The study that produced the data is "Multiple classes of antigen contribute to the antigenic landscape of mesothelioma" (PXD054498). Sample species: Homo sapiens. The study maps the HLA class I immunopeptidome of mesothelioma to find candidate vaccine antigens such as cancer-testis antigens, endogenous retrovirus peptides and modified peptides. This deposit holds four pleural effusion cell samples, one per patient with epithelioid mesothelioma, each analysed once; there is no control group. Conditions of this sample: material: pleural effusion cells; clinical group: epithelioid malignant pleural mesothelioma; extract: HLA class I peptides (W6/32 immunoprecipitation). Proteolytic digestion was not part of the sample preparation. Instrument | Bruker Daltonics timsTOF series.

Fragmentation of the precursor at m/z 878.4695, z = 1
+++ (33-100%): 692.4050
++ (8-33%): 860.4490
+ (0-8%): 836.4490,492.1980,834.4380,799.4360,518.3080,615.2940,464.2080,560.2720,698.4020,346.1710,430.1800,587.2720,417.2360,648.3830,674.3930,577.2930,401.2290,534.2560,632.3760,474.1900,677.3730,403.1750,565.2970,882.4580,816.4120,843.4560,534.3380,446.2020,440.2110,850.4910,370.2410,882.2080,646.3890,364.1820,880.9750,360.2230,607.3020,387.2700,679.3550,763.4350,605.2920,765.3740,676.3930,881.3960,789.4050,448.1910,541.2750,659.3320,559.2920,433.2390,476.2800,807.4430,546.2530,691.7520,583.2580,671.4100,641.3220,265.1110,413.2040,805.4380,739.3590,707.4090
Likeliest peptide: ADGTFLVR (confident, 99%)
Modifications: none
Monoisotopic mass: 877.4658 Da
Error: -4.0 ppm
Cleavages seen: 5 of 7
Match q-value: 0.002
Taxon: Homo sapiens
Precursor neutral mass: 877.462 Da
Residues whose order the peaks leave open: G3-T4, V7-R8
What each peak is: {"360.2230": "internal FLV", "387.2700": "y_3", "474.1900": "b_5-H2O", "534.3380": "y_4", "577.2930": "a_6", "587.2720": "b_6-H2O", "605.2920": "b_6", "674.3930": "y_6-H2O", "692.4050": "y_6", "807.4430": "y_7", "860.4490": "precursor-H2O"}